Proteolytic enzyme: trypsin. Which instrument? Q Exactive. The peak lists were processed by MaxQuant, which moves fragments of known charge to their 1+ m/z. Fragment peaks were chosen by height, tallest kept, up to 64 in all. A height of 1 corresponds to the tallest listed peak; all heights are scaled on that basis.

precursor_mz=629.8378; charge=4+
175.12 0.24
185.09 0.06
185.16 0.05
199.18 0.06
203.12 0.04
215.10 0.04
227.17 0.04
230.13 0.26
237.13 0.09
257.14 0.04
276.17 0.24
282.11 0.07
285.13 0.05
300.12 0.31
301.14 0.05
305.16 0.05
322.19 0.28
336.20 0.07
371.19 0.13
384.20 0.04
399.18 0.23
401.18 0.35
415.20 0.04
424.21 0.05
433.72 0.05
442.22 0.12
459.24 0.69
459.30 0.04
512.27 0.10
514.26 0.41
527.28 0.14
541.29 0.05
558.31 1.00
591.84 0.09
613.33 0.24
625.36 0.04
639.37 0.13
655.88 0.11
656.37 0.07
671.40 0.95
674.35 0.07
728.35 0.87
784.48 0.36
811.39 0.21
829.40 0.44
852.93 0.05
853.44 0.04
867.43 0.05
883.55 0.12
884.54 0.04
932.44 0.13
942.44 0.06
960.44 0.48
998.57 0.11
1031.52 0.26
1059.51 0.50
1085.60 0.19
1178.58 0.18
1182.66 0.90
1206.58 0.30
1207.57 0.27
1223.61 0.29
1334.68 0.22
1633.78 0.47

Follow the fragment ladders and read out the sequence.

The neutral mass of the precursor (m/z 629.8378, 4+) is 2515.322 Da.

Reading the y ions from the C-terminus, with water plus a proton (19.018) as the start:
y1 175.12: +156.10 = R
y2 322.19: +147.07 = F
y3 459.24: +137.05 = H
y4 558.31: +99.07 = V
y5 671.40: +113.09 = L/I
y6 784.48: +113.08 = L/I
y7 883.55: +99.07 = V
y8 998.57: +115.02 = D
y9 1085.60: +87.03 = S
y10 1182.66: +97.06 = P
Step from the last y ion to MH+: 1333.67 = an unresolved gap

Reading the b ions from the N-terminus, with a proton (1.007) as the start:
b ion 401.18: +400.17 = an unresolved gap
b ion 514.26: +113.08 = L/I
b ion 613.33: +99.07 = V
b ion 728.35: +115.02 = D
b ion 829.40: +101.05 = T
b ion 960.44: +131.04 = M
b ion 1059.51: +99.07 = V
b ion 1206.58: +147.07 = F
b ion 1334.68: +128.10 = K
b ion 1633.78: +299.10 = an unresolved gap

Result: [400.17 Da]LVDTMVFKPSDVLLVHFR, incomplete where a mass is shown. L = Leu or Ile.

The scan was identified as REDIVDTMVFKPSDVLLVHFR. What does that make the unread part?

400.17 = RED (calculated 400.171)
Its calculated mass is 2515.326 Da, and the precursor gives 2515.322.

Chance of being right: 99%
Peaks accounted for: [(175.12, "y1"), (185.09, "internal PS"), (199.18, "internal LL-CO"), (215.10, "internal VD"), (227.17, "internal LL"), (230.13, "y3++"), (237.13, "internal VH"), (257.14, "internal HF-CO"), (276.17, "internal FK"), (282.11, "internal PSD-H2O"), (285.13, "internal HF"), (300.12, "internal PSD"), (305.16, "y2-NH3"), (322.19, "y2"), (336.20, "y5++"), (384.20, "internal VHF"), (399.18, "internal PSDV"), (401.18, "b3"), (415.20, "b7++"), (442.22, "y3-NH3"), (459.24, "y3"), (512.27, "internal PSDVL"), (514.26, "b4"), (541.29, "y4-NH3"), (558.31, "y4"), (591.84, "y10++"), (613.33, "b5"), (655.88, "y11++"), (671.40, "y5"), (728.35, "b6"), (784.48, "y6"), (811.39, "b7-H2O"), (829.40, "b7"), (883.55, "y7"), (942.44, "b8-H2O"), (960.44, "b8"), (998.57, "y8"), (1031.52, "a9"), (1059.51, "b9"), (1085.60, "y9"), (1178.58, "a10"), (1182.66, "y10"), (1206.58, "b10"), (1334.68, "b11"), (1633.78, "b14")]